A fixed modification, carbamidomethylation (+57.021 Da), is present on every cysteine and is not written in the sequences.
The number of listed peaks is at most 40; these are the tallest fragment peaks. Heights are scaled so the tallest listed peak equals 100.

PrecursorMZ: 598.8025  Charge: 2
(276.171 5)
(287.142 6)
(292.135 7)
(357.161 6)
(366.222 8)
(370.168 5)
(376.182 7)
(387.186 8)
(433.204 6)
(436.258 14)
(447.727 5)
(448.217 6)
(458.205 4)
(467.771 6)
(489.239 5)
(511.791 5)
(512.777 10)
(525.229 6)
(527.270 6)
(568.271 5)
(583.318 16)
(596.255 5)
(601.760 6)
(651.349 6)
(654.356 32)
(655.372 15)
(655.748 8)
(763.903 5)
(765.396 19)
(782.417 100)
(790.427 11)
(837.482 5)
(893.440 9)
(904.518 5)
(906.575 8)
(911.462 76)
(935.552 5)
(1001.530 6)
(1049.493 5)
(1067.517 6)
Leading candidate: GDIEQAFAAFK
Estimated probability: 0.99
PTMs: none | Molecular formula: C55H81N13O17 | Theoretical neutral mass: 1195.5873 Da | Precursor mass error: +2.6 ppm | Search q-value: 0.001 | Neutral mass: 1195.590 Da | Residues whose order the peaks leave open: G1-D2, A8-K11
Explained peaks:
- y2-H2O, 276.171
- y4, 436.258
- y8-NH3 2+, 447.727
- y9 2+, 512.777
- b5-H2O, 525.229
- y5, 583.318
- y6, 654.356
- y7-NH3, 765.396
- y7, 782.417
- y8-H2O, 893.440
- y8, 911.462

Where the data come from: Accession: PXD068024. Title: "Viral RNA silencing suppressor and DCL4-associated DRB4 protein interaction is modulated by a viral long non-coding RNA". Source organism: Nicotiana benthamiana. Sample conditions: material: leaf; treatment: TurboID-EYFP-p14 (bait); extract: streptavidin enrichment of biotinylated proteins; dose: 200 µM biotin; time: 40 h post-infiltration plus 6 h biotin; method: timsTOF Pro 2, DDA. Digested with trypsin.